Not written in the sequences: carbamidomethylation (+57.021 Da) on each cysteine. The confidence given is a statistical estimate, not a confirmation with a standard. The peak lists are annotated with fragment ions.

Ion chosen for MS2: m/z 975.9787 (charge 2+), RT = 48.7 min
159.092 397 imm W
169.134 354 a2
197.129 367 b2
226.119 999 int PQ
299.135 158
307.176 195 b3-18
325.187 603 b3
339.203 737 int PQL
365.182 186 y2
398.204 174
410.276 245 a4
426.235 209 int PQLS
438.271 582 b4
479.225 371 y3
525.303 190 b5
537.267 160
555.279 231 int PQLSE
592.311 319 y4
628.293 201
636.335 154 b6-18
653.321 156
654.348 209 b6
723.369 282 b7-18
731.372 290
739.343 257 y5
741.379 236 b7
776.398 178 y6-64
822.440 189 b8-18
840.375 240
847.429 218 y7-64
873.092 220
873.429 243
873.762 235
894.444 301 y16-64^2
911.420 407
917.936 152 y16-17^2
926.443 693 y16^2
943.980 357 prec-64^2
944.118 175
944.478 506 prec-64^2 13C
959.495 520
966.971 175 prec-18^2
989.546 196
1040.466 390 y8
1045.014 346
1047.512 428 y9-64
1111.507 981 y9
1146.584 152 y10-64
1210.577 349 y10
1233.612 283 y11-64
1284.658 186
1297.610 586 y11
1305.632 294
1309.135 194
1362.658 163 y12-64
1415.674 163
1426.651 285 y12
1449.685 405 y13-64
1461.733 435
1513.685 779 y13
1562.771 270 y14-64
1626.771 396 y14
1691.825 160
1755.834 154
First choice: VPQLSESVAEATM(+15.99)LNW(+31.99)K
P(correct): 0.90
Competing matches: none close
Chemical formula: C84H135N21O30S
Theoretical neutral mass: 1949.9404 Da
Precursor mass error: +1.2 ppm
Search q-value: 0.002
Source protein: Dihydrolipoyllysine-residue succinyltransferase component of 2-oxoglutarate dehydrogenase complex (sucB, P52993)
Organism: Cupriavidus necator
Measured neutral mass: 1949.943 Da
Residues whose order the peaks leave open: E10-T12, W16-K17

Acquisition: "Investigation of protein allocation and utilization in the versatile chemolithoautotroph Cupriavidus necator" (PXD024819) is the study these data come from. The biological material was derived from Cupriavidus necator H16. Proteolysis was carried out with trypsin. Instrument used: Q Exactive HF. Fragmentation used: HCD.